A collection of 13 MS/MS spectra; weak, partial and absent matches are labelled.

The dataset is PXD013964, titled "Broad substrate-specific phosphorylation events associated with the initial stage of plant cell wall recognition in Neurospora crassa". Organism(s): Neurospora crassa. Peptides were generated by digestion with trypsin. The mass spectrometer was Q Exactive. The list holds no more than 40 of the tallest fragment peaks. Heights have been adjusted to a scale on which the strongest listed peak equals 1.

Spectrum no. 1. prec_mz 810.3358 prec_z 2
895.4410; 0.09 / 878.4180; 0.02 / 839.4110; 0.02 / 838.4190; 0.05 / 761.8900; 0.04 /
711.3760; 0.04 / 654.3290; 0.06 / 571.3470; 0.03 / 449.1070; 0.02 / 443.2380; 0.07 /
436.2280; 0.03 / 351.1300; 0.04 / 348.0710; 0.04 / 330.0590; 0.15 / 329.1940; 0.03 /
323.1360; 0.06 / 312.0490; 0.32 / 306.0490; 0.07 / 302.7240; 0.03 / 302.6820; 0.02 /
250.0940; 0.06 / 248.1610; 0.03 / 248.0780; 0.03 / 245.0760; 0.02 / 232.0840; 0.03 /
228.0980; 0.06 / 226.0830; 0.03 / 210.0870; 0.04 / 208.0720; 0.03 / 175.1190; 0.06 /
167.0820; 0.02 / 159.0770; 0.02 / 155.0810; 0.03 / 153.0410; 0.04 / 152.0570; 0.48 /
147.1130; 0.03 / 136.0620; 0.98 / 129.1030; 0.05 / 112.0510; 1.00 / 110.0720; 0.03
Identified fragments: 175.1190 = y1, 329.1940 = y3, 443.2380 = y5, 654.3290 = y7, 838.4190 = y9, 878.4180 = y10-NH3, 895.4410 = y10
What it could be:
* SNGPMS(ph)AGPSPNGGPGR	leaning
* S(ph)NGPMSAGPSPNGGPGR	doubtful

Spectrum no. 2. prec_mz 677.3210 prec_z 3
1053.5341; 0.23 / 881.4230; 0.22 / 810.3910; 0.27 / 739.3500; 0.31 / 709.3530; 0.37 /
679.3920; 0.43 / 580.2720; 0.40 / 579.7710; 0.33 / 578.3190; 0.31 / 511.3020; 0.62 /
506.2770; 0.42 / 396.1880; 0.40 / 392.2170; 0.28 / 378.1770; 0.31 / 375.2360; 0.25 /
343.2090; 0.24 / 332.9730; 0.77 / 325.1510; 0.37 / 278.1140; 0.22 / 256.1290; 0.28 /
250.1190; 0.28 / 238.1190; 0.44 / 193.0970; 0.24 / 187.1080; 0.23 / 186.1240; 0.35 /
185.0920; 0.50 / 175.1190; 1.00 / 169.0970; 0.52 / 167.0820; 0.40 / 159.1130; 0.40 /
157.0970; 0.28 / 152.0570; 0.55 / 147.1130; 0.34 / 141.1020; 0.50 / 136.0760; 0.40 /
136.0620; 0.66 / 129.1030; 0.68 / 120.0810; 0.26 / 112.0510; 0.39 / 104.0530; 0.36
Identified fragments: 104.0530 = immonium M, 129.1030 = y1-H2O, 147.1130 = y1, 256.1290 = b3-H2O, 392.2170 = y4, 578.3190 = y6, 1053.5341 = y11
What it could be:
* SSVSAPS(ph)IAPSASVMSVASSK	doubtful
* S(ph)SVSAPSIAPSASVMSVASSK	doubtful
* SS(ph)VSAPSIAPSASVMSVASSK	doubtful
* SSVS(ph)APSIAPSASVMSVASSK	doubtful

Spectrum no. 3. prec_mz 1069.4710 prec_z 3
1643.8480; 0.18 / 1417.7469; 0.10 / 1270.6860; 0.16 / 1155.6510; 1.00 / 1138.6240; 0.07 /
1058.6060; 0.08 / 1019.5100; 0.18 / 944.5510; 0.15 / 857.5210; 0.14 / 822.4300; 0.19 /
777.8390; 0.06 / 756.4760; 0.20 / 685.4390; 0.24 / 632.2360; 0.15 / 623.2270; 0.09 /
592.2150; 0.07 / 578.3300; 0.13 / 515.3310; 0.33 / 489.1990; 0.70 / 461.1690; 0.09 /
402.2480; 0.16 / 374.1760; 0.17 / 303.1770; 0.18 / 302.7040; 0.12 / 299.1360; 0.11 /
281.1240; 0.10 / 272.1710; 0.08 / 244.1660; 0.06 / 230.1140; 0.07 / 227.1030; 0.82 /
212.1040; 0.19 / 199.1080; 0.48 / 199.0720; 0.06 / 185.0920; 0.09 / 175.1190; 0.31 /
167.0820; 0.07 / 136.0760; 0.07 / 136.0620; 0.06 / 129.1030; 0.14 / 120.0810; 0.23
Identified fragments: 120.0810 = immonium F, 175.1190 = y1, 199.1080 = int PE-CO, 212.1040 = b2-H2O, 227.1030 = int PE, 230.1140 = b2, 281.1240 = int PNS-H2O, 299.1360 = int PNS, 303.1770 = y2, 402.2480 = y3, 461.1690 = b4-NH3, 489.1990 = int PEFD, 515.3310 = y4, 578.3300 = y11 2+, 592.2150 = b5-NH3, 685.4390 = y6, 756.4760 = y7, 822.4300 = y15 2+, 857.5210 = y8, 944.5510 = y9, 1058.6060 = y10, 1138.6240 = y11-NH3, 1155.6510 = y11, 1270.6860 = y12, 1417.7469 = y13, 1643.8480 = y15
What it could be:
* QTTM(ox)MS(ph)NASDDTAIPEFDPNSTAGILVQR	tentative
* QTTM(ox)MSNAS(ph)DDTAIPEFDPNSTAGILVQR	doubtful
* QTTM(ox)MSNASDDT(ph)AIPEFDPNSTAGILVQR	doubtful
* QTTMM(ox)S(ph)NASDDTAIPEFDPNSTAGILVQR	doubtful

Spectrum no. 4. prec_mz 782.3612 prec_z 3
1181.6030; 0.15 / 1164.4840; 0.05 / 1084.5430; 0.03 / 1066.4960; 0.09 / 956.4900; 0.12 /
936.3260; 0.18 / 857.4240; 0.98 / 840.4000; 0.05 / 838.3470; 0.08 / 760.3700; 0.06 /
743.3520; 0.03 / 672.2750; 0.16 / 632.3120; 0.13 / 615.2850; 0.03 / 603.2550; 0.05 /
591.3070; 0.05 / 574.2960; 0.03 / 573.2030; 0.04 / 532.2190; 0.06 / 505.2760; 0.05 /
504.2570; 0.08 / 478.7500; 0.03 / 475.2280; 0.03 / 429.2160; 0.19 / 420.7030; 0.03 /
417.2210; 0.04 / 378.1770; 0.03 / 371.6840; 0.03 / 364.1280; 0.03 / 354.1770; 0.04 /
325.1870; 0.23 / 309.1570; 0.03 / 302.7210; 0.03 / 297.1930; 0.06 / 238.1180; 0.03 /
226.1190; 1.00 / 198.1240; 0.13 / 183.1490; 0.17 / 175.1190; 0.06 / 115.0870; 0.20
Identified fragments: 175.1190 = y1, 198.1240 = int PQ-CO, 226.1190 = int PQ, 325.1870 = int PQV, 354.1770 = int PQQ, 364.1280 = b3, 371.6840 = y7-H2O 2+, 417.2210 = y4, 420.7030 = y8-NH3 2+, 429.2160 = y8 2+, 478.7500 = y9 2+, 504.2570 = y5, 505.2760 = b6-H3PO4, 532.2190 = b5, 591.3070 = y11 2+, 603.2550 = b6, 615.2850 = y6-NH3, 632.3120 = y6, 672.2750 = b7-H3PO4, 743.3520 = y7-NH3, 760.3700 = y7, 840.4000 = y8-NH3, 857.4240 = y8, 936.3260 = b9-H2O, 956.4900 = y9, 1066.4960 = b11-H3PO4, 1084.5430 = y10, 1164.4840 = b11, 1181.6030 = y11
What it could be:
* VPS(ph)PAAS(ph)PSPIPQVPQQSGGQR	leaning
* VPS(ph)PAASPS(ph)PIPQVPQQSGGQR	doubtful

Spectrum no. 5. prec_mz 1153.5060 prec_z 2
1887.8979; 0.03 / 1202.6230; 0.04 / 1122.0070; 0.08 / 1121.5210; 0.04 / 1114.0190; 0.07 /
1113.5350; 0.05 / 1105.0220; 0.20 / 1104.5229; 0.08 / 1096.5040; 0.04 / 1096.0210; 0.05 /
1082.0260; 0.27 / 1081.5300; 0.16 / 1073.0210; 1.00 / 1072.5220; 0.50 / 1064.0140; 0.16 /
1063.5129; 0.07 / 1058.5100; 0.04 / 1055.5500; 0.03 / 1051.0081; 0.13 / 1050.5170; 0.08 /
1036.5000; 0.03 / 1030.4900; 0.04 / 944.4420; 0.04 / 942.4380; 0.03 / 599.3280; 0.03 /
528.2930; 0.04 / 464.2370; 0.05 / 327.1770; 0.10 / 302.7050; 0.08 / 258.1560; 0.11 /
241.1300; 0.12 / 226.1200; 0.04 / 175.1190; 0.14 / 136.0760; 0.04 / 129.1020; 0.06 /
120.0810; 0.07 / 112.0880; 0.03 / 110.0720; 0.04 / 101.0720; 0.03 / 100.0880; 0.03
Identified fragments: 101.0720 = immonium Q, 110.0720 = immonium H, 112.0880 = immonium R-NH3, 120.0810 = immonium F, 175.1190 = y1, 241.1300 = b2-NH3, 258.1560 = b2, 327.1770 = b3-H3PO4, 464.2370 = b4-H3PO4, 528.2930 = y5-CH4SO, 599.3280 = y6-CH4SO, 942.4380 = b8-H3PO4, 1104.5229 = p-H3PO4 2+, 1105.0220 = p-H3PO4 2+ isotope
What it could be:
* TRS(ph)HMAFENTSTSIAAAQM(ox)R	tentative
* TRS(ph)HM(ox)AFENTSTSIAAAQMR	doubtful

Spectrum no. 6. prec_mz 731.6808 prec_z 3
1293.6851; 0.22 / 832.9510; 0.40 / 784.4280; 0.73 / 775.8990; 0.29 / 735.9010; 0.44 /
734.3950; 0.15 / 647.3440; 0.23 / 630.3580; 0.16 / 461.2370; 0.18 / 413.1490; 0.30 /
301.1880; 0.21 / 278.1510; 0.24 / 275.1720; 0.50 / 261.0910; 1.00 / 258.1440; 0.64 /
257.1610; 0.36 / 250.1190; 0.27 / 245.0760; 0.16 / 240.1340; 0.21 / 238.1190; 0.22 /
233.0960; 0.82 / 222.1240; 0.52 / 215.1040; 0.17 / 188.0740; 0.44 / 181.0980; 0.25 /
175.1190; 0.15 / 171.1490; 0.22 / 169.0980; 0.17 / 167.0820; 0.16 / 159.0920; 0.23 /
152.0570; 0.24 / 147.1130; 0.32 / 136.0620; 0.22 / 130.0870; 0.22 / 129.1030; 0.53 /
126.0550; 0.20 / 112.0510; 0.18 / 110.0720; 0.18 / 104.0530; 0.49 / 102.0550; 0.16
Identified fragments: 102.0550 = immonium E, 104.0530 = immonium M, 129.1030 = y1-H2O, 130.0870 = y1-NH3, 147.1130 = y1, 169.0980 = int PA, 233.0960 = a2, 257.1610 = y2-H2O, 258.1440 = y2-NH3, 261.0910 = b2, 275.1720 = y2, 461.2370 = y4, 735.9010 = y14 2+, 784.4280 = y15 2+, 832.9510 = y16 2+
What it could be:
* MEST(ph)PPPATRVPTSTVADQK	tentative
* MES(ph)TPPPATRVPTSTVADQK	doubtful

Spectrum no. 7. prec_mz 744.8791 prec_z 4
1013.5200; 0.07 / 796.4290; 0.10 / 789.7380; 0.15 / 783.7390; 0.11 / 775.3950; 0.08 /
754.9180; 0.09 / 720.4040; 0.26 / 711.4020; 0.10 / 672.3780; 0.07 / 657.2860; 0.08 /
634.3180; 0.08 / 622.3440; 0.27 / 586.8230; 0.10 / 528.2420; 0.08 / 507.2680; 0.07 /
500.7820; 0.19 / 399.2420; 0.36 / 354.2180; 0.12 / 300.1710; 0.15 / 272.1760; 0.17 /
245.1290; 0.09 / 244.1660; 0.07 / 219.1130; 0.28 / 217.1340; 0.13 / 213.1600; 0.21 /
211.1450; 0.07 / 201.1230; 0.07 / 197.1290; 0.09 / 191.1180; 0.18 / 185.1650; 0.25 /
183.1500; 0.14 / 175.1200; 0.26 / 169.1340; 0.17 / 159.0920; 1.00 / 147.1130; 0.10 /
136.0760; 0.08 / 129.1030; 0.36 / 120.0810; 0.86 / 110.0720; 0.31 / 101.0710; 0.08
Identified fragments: 120.0810 = immonium F, 159.0920 = immonium W, 169.1340 = int PV-CO, 175.1200 = y1, 183.1500 = int LP-CO, 185.1650 = a2, 197.1290 = int PV, 211.1450 = int LP, 213.1600 = b2, 245.1290 = y2-NH3, 272.1760 = int LW-CO, 300.1710 = int LW, 399.2420 = b3, 500.7820 = y9 2+, 586.8230 = y11 2+, 622.3440 = y12 2+, 634.3180 = y6, 657.2860 = int PPFGEE, 711.4020 = y14-H2O 2+, 720.4040 = y14 2+, 754.9180 = y15-H3PO4 2+, 1013.5200 = y20-H3PO4 2+
What it could be:
* VLWLPPFGEETTS(ph)PVAATPIRPSTSSR	fairly confident
Formula: C131H207N34O43P | Monoisotopic mass: 2975.4794 Da | Precursor mass error: +2.7 ppm | Bonds covered: 8 of 26 | Order not fixed by the main ion series: V1-L2, L4-S13, P14-V15, A17-T18, P19-R21, P22-S26

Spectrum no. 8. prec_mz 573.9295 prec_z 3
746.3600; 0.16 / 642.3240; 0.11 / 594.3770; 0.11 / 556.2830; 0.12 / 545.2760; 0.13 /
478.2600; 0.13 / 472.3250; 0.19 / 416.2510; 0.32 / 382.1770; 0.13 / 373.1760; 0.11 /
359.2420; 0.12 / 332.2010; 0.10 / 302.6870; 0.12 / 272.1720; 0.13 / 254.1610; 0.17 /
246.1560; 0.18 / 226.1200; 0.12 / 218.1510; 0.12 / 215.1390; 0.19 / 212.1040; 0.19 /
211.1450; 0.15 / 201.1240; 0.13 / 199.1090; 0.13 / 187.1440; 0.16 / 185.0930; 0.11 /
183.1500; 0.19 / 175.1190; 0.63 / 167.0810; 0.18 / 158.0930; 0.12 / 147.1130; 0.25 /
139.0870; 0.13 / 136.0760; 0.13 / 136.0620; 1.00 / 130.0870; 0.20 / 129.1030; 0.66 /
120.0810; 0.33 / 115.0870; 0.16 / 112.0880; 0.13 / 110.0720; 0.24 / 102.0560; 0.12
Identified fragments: 102.0560 = immonium E, 110.0720 = immonium H, 112.0880 = immonium R-NH3, 129.1030 = y1-H2O, 130.0870 = y1-NH3, 147.1130 = y1, 201.1240 = y2-NH3, 218.1510 = y2, 254.1610 = b2, 382.1770 = b7-H3PO4 2+, 416.2510 = y4, 478.2600 = b4, 746.3600 = y8
What it could be:
* RPSHS(ph)SELSGADPTAK	tentative
* RPSHSS(ph)ELSGADPTAK	doubtful
* RPS(ph)HSSELSGADPTAK	doubtful

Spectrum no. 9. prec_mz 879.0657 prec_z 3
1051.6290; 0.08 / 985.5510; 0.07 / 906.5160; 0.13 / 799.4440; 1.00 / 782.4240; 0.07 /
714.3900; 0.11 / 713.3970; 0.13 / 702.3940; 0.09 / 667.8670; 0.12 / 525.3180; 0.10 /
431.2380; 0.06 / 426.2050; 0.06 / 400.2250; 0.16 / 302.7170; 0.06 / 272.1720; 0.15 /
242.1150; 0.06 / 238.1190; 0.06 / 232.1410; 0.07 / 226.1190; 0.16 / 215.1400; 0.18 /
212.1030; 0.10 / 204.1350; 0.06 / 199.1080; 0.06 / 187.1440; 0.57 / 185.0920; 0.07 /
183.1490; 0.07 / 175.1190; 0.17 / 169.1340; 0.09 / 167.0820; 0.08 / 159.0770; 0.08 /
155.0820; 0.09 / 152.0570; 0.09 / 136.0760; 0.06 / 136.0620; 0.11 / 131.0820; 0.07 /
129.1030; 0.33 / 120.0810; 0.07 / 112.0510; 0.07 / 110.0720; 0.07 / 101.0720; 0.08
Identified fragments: 101.0720 = immonium Q, 110.0720 = immonium H, 131.0820 = int GT-CO, 155.0820 = int PG, 159.0770 = int GT, 167.0820 = int PS-H2O, 175.1190 = y1, 185.0920 = int PS, 187.1440 = a2, 215.1400 = b2, 226.1190 = int PQ, 400.2250 = y8 2+, 431.2380 = y4, 702.3940 = y7, 782.4240 = y8-NH3, 799.4440 = y8, 985.5510 = y10
What it could be:
* TISDPQHTNSMS(ph)PSSSVPGTLNAAR	tentative
* TISDPQHTNSMSPSS(ph)SVPGTLNAAR	doubtful
* TISDPQHTNS(ph)MSPSSSVPGTLNAAR	doubtful
* TISDPQHTNSMSPS(ph)SSVPGTLNAAR	doubtful

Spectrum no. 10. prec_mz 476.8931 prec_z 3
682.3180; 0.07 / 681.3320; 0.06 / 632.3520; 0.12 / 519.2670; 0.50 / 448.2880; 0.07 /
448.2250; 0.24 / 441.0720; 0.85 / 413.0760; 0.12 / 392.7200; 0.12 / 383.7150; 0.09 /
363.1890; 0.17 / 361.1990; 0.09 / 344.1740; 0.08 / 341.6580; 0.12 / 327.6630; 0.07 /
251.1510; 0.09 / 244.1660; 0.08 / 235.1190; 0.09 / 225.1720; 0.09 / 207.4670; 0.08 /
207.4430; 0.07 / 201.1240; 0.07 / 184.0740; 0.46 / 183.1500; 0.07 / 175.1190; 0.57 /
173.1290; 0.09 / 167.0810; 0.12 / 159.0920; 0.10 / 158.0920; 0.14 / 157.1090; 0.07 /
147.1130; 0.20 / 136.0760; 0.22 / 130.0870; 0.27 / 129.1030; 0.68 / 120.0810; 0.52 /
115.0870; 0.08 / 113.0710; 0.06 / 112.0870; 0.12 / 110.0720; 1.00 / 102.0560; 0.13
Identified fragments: 102.0560 = immonium E, 112.0870 = immonium R-NH3, 157.1090 = y1-H2O, 158.0920 = y1-NH3, 159.0920 = immonium W, 175.1190 = y1, 344.1740 = y2-NH3, 361.1990 = y2, 519.2670 = y4, 632.3520 = y5
What it could be:
* KRES(ph)ESLASWR	tentative
* KRESES(ph)LASWR	tentative

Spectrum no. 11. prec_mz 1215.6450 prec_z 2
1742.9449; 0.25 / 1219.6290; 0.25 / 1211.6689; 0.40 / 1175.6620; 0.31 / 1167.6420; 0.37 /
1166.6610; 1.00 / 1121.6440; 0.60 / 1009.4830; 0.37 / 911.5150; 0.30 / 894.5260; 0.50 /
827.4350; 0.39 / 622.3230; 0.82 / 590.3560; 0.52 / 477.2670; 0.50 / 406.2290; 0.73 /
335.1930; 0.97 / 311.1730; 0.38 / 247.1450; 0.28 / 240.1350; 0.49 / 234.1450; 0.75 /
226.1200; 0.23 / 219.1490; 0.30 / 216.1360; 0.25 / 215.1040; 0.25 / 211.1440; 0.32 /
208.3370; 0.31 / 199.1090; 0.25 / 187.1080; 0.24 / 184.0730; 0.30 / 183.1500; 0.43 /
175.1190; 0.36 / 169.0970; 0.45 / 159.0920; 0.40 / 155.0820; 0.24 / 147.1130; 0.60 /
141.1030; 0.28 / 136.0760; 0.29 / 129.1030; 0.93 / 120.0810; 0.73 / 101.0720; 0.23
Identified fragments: 101.0720 = immonium Q, 120.0810 = immonium F, 129.1030 = y1-H2O, 147.1130 = y1, 155.0820 = int PG, 183.1500 = int PL-CO, 211.1440 = int PL, 216.1360 = y2-H2O, 219.1490 = a2, 234.1450 = y2, 247.1450 = b2, 335.1930 = y3, 406.2290 = y4, 477.2670 = y5, 590.3560 = y6, 894.5260 = y18 2+, 911.5150 = b8-H3PO4, 1009.4830 = b8, 1121.6440 = b10-H3PO4, 1166.6610 = p-H3PO4 2+, 1211.6689 = y13, 1219.6290 = b10, 1742.9449 = b17-H3PO4
What it could be:
* FVTQS(ph)PLRPLPPGLAADLAATSK	leaning
* FVT(ph)QSPLRPLPPGLAADLAATSK	doubtful

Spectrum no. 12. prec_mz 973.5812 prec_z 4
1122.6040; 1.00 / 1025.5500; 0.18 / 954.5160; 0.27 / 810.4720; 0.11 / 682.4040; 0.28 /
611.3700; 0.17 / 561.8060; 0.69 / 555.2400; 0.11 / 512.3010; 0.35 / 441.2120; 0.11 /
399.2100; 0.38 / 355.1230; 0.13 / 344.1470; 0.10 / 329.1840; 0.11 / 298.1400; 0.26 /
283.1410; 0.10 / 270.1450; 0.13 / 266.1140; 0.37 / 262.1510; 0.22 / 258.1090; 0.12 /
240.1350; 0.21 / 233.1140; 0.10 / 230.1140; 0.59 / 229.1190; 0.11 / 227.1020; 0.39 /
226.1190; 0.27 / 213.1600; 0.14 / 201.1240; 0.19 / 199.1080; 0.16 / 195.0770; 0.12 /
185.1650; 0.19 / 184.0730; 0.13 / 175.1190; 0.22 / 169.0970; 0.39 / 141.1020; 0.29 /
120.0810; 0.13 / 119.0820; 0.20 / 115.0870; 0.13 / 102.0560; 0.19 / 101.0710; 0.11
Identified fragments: no ion series assigned
What it could be: unassigned

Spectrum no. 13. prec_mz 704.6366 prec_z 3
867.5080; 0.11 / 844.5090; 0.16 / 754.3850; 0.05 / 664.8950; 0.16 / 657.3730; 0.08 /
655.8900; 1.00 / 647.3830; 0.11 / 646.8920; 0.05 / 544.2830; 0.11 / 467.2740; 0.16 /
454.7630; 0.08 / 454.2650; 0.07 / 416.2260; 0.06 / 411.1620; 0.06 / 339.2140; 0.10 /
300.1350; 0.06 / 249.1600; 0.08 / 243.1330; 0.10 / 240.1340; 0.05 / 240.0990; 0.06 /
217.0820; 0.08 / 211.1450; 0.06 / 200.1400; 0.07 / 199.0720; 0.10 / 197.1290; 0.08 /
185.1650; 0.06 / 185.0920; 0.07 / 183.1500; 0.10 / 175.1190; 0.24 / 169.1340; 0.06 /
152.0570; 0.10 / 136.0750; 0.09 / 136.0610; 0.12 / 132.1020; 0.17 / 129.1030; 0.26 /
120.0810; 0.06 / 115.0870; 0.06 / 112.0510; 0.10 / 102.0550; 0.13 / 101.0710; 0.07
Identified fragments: no ion series assigned
What it could be: not identified